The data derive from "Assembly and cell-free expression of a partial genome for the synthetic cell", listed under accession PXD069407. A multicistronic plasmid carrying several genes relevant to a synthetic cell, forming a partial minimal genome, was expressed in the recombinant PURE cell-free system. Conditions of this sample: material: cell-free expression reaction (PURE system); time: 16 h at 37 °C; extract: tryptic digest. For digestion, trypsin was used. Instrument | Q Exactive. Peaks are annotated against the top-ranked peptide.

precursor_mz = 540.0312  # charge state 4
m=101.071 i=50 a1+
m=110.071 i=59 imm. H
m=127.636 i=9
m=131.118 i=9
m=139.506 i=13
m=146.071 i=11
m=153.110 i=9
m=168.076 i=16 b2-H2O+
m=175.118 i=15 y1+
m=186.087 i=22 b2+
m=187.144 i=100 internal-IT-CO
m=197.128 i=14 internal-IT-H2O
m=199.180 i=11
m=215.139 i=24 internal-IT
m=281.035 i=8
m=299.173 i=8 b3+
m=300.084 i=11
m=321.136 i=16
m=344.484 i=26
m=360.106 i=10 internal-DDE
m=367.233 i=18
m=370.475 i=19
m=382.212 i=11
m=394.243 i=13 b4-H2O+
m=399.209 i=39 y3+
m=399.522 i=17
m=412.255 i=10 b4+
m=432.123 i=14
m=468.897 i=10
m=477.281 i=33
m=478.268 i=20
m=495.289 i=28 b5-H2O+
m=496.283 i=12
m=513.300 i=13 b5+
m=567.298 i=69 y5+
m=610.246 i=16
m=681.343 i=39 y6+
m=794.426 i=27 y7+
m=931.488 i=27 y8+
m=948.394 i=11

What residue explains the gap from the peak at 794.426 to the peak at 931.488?
Gap of 137.062 observed, consistent with residue mass 137.059 for histidine (H).

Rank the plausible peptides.
1. QGLITLQDDELHINPAHSR (prob. 99%)

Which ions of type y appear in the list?
y1, y3, y5, y6, y7 and y8.

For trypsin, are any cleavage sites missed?
The peptide contains none.